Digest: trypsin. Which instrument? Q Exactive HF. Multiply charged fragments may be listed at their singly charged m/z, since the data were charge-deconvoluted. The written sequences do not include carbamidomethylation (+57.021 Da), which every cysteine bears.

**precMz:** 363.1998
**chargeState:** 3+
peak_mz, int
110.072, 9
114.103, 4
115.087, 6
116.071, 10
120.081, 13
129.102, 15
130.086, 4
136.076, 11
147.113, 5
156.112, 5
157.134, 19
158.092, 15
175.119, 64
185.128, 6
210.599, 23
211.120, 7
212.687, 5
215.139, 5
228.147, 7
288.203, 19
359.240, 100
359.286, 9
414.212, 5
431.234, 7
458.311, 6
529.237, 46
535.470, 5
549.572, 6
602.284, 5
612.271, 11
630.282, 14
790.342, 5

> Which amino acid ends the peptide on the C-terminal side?
R, arginine.

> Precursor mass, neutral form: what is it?
Taking the proton mass 1.00728 off the m/z and then multiplying by 3 gives 1086.578 Da.

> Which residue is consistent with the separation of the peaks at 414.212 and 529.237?
Peak-to-peak difference 115.025; matches aspartate (D), residue mass 115.027.

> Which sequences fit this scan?
AREGDTVALR
Certainty: 99%

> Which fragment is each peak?
m/z 157.134: internal AL-CO
m/z 158.092: y1-NH3
m/z 175.119: y1
m/z 185.128: internal AL
m/z 211.120: b2-NH3
m/z 228.147: b2
m/z 288.203: y2
m/z 359.240: y3
m/z 414.212: b4
m/z 458.311: y4
m/z 529.237: b5
m/z 612.271: b6-H2O
m/z 630.282: b6

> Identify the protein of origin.
Transcription elongation factor GreB (greB, Q0KD20), residues 158 to 167.

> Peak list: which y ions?
y1, y2, y3 and y4.